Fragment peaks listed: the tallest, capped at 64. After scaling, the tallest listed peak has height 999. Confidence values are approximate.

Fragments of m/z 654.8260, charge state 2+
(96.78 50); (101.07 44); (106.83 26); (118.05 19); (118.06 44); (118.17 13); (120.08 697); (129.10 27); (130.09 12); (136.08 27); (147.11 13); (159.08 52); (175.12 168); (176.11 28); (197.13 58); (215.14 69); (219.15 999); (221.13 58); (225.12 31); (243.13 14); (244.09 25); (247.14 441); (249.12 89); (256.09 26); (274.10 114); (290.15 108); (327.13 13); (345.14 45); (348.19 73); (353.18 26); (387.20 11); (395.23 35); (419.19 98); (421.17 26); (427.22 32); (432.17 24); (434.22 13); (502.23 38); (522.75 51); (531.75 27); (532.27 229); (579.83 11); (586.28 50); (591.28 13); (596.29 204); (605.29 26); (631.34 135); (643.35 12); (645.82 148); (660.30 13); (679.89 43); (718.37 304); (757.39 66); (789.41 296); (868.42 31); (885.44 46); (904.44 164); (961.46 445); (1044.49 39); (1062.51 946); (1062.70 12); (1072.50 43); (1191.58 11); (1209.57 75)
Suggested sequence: VFTGDASVLEDR (confidence 99%)
Calculated monoisotopic mass: 1307.6357 Da; Explained intensity: 88%; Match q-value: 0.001; Termini: one end was not made by the enzyme; Residues the ladder does not order: none
Annotated peaks:
m/z 175.12: y1
m/z 290.15: y2
m/z 419.19: y3
m/z 532.27: y4
m/z 631.34: y5
m/z 718.37: y6
m/z 789.41: y7
m/z 904.44: y8
m/z 961.46: y9
m/z 1062.51: y10
m/z 531.75: y10^2
m/z 1209.57: y11
m/z 605.29: y11^2
m/z 247.14: b2
m/z 348.19: b3
m/z 591.28: b6
m/z 1044.49: y10-H2O
m/z 522.75: y10-H2O^2
m/z 596.29: y11-H2O^2
m/z 387.20: b4-H2O
m/z 502.23: b5-H2O
m/z 660.30: b7-H2O
m/z 219.15: a2
m/z 645.82: precursor-H2O^2
m/z 159.08: int. TG
m/z 215.14: int. LE-CO
m/z 221.13: int. FT-CO
m/z 225.12: int. LE-H2O
m/z 243.13: int. LE
m/z 244.09: int. GDA
m/z 249.12: int. FT
m/z 256.09: int. TGD-H2O
m/z 274.10: int. TGD
m/z 345.14: int. TGDA
m/z 421.17: int. FTGD
m/z 120.08: imm. F

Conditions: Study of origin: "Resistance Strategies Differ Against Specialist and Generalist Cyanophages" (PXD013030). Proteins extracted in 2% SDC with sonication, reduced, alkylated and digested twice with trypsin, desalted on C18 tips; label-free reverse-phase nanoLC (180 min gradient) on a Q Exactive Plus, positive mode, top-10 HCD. The sample: organism: Synechococcus; treatment: cyanophage infection. The sample was digested using trypsin. The method of fragmentation was HCD.